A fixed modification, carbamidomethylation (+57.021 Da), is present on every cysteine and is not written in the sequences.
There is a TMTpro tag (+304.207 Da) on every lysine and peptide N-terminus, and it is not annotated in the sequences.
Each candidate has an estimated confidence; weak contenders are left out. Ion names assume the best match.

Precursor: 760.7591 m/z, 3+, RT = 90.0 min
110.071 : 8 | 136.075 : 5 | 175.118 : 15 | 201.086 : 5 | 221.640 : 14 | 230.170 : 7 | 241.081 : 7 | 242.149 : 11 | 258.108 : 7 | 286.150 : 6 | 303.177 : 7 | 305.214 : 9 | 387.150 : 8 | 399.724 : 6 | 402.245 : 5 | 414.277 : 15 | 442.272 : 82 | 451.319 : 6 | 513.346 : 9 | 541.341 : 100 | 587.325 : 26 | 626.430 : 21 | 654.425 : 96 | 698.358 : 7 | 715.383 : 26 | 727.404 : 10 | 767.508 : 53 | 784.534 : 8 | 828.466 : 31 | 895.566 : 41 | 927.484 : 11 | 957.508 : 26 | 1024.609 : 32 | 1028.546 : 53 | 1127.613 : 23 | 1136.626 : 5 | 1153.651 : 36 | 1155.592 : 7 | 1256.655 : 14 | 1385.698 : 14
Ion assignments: {"y1": 175.118, "y2": 303.177, "y3": 402.245, "y5": 587.325, "y6": 715.383, "y7": 828.466, "y8": 957.508, "y9": 1028.546, "y10": 1127.613, "y11": 1256.655, "y12": 1385.698, "b1": 442.272, "b1(2+)": 221.640, "b2": 541.341, "b3": 654.425, "b4": 767.508, "b5": 895.566, "b6": 1024.609, "b7": 1153.651, "y2-NH3": 286.150, "y6-NH3": 698.358, "b7-NH3": 1136.626, "a1": 414.277, "a2": 513.346, "a3": 626.430, "internal AE": 201.086, "internal LQ": 242.149, "internal QE": 258.108, "internal QEE": 387.150, "immonium H": 110.071, "intact tag": 305.214}
Proposed sequence: HVLLQEEVAELQGQVQR (99%)
Modified residues: only the fixed ones
Formula: C93[13C]7H167N27[15N]2O31
Intensity explained: 92%
Bonds covered: 15 of 16
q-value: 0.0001
From protein: Protein GOLM2 (Golm2, Q6P2L7)
Protein's organism: Mus musculus
Residues the ladder does not order: G13-Q14

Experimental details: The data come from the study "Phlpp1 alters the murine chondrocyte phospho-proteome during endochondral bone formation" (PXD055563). In terms of species, the sample is from Mus musculus. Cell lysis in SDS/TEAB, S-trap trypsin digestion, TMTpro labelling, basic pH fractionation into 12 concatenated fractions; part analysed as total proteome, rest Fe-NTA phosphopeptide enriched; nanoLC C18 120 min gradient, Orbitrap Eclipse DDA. Recorded for this sample: material: chondrocytes; extract: total protein (unenriched); fraction: 10. Digested with trypsin.